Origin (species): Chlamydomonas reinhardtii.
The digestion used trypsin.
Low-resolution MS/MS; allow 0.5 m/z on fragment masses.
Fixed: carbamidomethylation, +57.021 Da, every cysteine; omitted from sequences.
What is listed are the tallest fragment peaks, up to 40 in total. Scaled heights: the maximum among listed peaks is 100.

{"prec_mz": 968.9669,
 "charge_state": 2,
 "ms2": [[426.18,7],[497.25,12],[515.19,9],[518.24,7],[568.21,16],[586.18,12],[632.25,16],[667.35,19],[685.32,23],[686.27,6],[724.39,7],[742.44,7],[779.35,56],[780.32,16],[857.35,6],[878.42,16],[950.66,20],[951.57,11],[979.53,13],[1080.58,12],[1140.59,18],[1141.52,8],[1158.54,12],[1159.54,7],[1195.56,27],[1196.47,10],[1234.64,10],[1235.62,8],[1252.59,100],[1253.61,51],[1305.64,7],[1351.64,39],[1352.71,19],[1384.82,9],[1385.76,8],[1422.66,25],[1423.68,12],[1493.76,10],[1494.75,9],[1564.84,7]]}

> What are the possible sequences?
TEAAAAAVGDTTVFNDLDR (99%)

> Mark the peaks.
1252.59: y11
779.35: y6
1253.61: y11 isotope
1351.64: y12
1195.56: y10
1422.66: y13
685.32: b8
1352.71: y12 isotope
667.35: b8-18
1140.59: b13-18
780.32: y6 isotope
878.42: y7
568.21: b7-18
632.25: y5
979.53: y8
497.25: b6-18
586.18: b7
1158.54: b13
1080.58: y9
1423.68: y13 isotope
1493.76: y14
1234.64: y11-18
1196.47: y10 isotope
515.19: b6
1494.75: y14 isotope
1141.52: b13-18 isotope
742.44: b9
724.39: b9-18
518.24: y4
1305.64: b14
426.18: b5-18
1159.54: b13 isotope
1564.84: y15
857.35: b10
686.27: b8 isotope

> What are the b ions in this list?
b6, b7, b8, b9, b10, b13 and b14.